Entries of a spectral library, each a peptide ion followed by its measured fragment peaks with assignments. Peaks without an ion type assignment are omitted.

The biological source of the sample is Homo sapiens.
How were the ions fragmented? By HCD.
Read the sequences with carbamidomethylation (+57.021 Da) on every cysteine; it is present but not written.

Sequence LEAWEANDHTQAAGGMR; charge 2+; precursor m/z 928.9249
• 1228.552/928 [y12]
• 1157.519/766 [y11]
• 1043.469/262 [y10]
• 910.434/358 [y9-H2O]
• 807.851/232 [y15++]
• 791.384/761 [y8]
• 690.343/554 [y7]
• 562.278/651 [y6]
• 491.243/279 [y5]
• 387.170/256 [internal-EAW]
• 314.173/288 [b3]
• 258.125/182 [internal-AW]
• 243.136/1000 [b2]
• 215.140/329 [a2]
• 175.120/898 [y1]
• 159.092/700 [W immonium]
How sure: almost certain

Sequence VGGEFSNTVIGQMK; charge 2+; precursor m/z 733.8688
• 1310.642/59 [y12]
• 1124.576/586 [y10]
• 977.510/801 [y9]
• 960.481/67 [y9-NH3]
• 890.483/304 [y8]
• 776.438/278 [y7]
• 675.392/274 [y6]
• 576.317/617 [y5]
• 472.220/57 [b5-H2O]
• 463.234/1000 [y4]
• 446.210/58 [y4-NH3]
• 391.161/212 [internal-GGEF]
• 343.163/282 [b4]
• 334.139/71 [internal-GEF]
• 315.166/195 [a4]
• 299.171/66 [internal-IGQ]
• 278.153/309 [y2]
• 277.119/75 [internal-EF]
• 244.093/482 [internal-GGE]
• 216.098/244 [internal-NT]
• 214.118/295 [b3]
• 213.159/58 [internal-VI]
• 201.123/164 [internal-TV]
• 187.072/276 [internal-GE]
• 186.089/59 [internal-GQ]
• 185.164/73 [internal-VI-CO]
• 173.128/71 [internal-TV-CO]
• 171.112/57 [internal-IG]
• 157.097/296 [b2]
• 147.113/271 [y1]
• 130.086/189 [y1-NH3]
• 129.102/297 [a2]
• 120.081/697 [F immonium]
• 115.050/88 [internal-GG]
• 102.055/162 [E immonium]
• 101.071/135 [Q immonium]
How sure: almost certain

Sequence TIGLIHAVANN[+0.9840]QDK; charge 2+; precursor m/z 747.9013
• 1280.661/131 [y12]
• 1110.553/122 [y10]
• 997.471/460 [y9]
• 980.446/88 [y9-NH3]
• 979.461/44 [y9-H2O]
• 876.532/56 [b9]
• 860.412/548 [y8]
• 843.384/56 [y8-NH3]
• 805.495/99 [b8]
• 789.374/337 [y7]
• 706.426/162 [b7]
• 690.306/353 [y6]
• 678.431/47 [a7]
• 673.279/55 [y6-NH3]
• 640.834/84 [y12++]
• 635.388/127 [b6]
• 619.268/160 [y5]
• 617.377/54 [b6-H2O]
• 607.394/78 [a6]
• 602.243/48 [y5-NH3]
• 505.226/115 [y4]
• 499.239/199 [y9++]
• 480.319/54 [b5-H2O]
• 421.256/144 [internal-GLIH]
• 390.199/76 [y3]
• 385.245/336 [b4]
• 379.209/84 [internal-HAVA]
• 373.172/159 [y3-NH3]
• 372.188/53 [y3-H2O]
• 367.234/106 [b4-H2O]
• 357.250/352 [a4]
• 322.188/79 [internal-IHA]
• 308.172/111 [internal-HAV]
• 284.197/69 [internal-IGL]
• 272.161/848 [b3]
• 262.140/259 [y2]
• 254.150/46 [b3-H2O]
• 251.151/104 [internal-IH]
• 244.093/42 [internal-N[+0.9840]Q]
• 215.139/416 [b2]
• 209.104/177 [internal-HA]
• 187.144/1000 [a2]
• 181.109/42 [internal-HA-CO]
• 171.113/63 [internal-IG]
• 147.113/226 [y1]
• 143.118/87 [internal-IG-CO]
• 130.086/141 [y1-NH3]
• 129.102/176 [y1-H2O]
How sure: almost certain

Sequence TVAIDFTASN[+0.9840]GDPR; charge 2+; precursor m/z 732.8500
• 1264.594/61 [y12]
• 1193.547/50 [b12]
• 1080.461/167 [y10]
• 965.430/85 [y9]
• 818.366/107 [y8]
• 717.316/110 [y7]
• 646.279/115 [y6]
• 629.332/19 [b6-H2O]
• 559.249/72 [y5]
• 500.271/16 [b5]
• 482.258/17 [b5-H2O]
• 444.219/20 [y4]
• 385.245/38 [b4]
• 367.236/10 [b4-H2O]
• 357.251/69 [a4]
• 300.156/58 [internal-AID]
• 272.173/1000 [y2]
• 201.124/255 [b2]
• 185.129/16 [internal-AI]
• 175.119/63 [y1]
• 173.129/257 [a2]
• 173.092/14 [internal-TA]
• 157.134/49 [internal-AI-CO]
• 145.097/13 [internal-TA-CO]
How sure: highly likely

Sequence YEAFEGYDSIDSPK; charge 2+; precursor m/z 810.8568
• 1328.595/213 [y12]
• 1257.563/183 [y11]
• 1110.493/323 [y10]
• 1092.477/89 [y10-H2O]
• 981.450/480 [y9]
• 924.434/92 [y8]
• 761.368/151 [y7]
• 646.340/173 [y6]
• 559.308/54 [y5]
• 446.224/146 [y4]
• 428.212/45 [y4-H2O]
• 364.150/445 [b3]
• 348.156/59 [internal-EAF]
• 334.139/40 [internal-FEG]
• 331.197/255 [y3]
• 293.113/1000 [b2]
• 277.118/94 [internal-FE]
• 265.118/745 [a2]
• 249.123/54 [internal-FE-CO]
• 244.165/221 [y2]
• 226.154/51 [y2-H2O]
• 219.113/133 [internal-AF]
• 201.086/50 [internal-EA]
• 191.117/202 [internal-AF-CO]
• 147.113/107 [y1]
• 136.075/900 [Y immonium]
• 130.086/52 [y1-NH3]
• 129.102/114 [y1-H2O]
• 120.081/330 [F immonium]
• 102.055/64 [E immonium]
How sure: almost certain

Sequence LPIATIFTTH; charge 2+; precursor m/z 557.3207
• 903.483/283 [y8]
• 885.493/80 [y8-H2O]
• 790.406/598 [y7]
• 719.368/117 [y6]
• 618.327/77 [y5]
• 505.242/108 [y4]
• 500.774/297 [y9++]
• 358.171/222 [y3]
• 282.182/123 [internal-PIA]
• 257.125/379 [y2]
• 239.114/87 [y2-H2O]
• 215.140/76 [internal-TI]
• 211.144/812 [b2]
• 187.143/88 [internal-TI-CO]
• 185.129/84 [internal-IA]
• 183.149/975 [a2]
• 156.077/534 [y1]
• 120.081/1000 [F immonium]
• 110.071/473 [H immonium]
How sure: almost certain